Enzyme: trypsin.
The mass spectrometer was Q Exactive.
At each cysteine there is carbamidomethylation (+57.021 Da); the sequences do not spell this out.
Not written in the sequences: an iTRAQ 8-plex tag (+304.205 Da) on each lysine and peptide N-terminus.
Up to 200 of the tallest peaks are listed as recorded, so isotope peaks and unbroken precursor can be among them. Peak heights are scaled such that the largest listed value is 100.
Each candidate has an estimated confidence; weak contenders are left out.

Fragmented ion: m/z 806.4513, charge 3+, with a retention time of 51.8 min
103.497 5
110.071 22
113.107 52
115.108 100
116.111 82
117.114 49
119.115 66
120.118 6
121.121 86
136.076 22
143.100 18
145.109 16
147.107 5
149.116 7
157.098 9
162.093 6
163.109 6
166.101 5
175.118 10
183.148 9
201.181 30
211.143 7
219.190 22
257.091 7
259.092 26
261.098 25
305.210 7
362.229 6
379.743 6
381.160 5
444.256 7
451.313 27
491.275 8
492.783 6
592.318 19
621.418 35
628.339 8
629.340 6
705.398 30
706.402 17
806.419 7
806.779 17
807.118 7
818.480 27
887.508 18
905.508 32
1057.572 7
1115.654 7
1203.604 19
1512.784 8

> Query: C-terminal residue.
Lysine, i.e. K.

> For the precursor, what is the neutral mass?
Taking the proton mass 1.00728 off the m/z and then multiplying by 3 gives 2416.332 Da.

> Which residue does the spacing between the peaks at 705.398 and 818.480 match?
The peaks are 113.082 apart, matching leucine or isoleucine (L/I) with residue mass 113.084.

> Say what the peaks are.
451.313 = y1 +K; 621.418 = y3 +GL; 379.743 = y4 2+ +H; 1203.604 = y8; 362.229 = b1 +G; 491.275 = b2 +E; 592.318 = b3 +T; 705.398 = b4 +L; 818.480 = b5 +L; 905.508 = b6 +S; 1115.654 = b8 +PL; 887.508 = b6-H2O; 183.148 = internal-PL-CO; 211.143 = internal-PL; 110.071 = imm H; 305.210 = cleaved tag; 113.107 = reporter; 115.108 = reporter; 116.111 = reporter; 117.114 = reporter; 119.115 = reporter; 120.118 = reporter; 121.121 = reporter; 706.402 = b4 iso1

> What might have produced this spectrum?
- GETLLSPLVMCGPHGLK - 0.99

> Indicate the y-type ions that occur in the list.
y1, y3, y4 and y8.

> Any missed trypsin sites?
Count: 0.

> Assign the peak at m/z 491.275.
m/z 491.275 represents b2, namely the first 2 residues (GE), charge 1+.

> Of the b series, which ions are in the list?
b1, b2, b3, b4, b5, b6 and b8.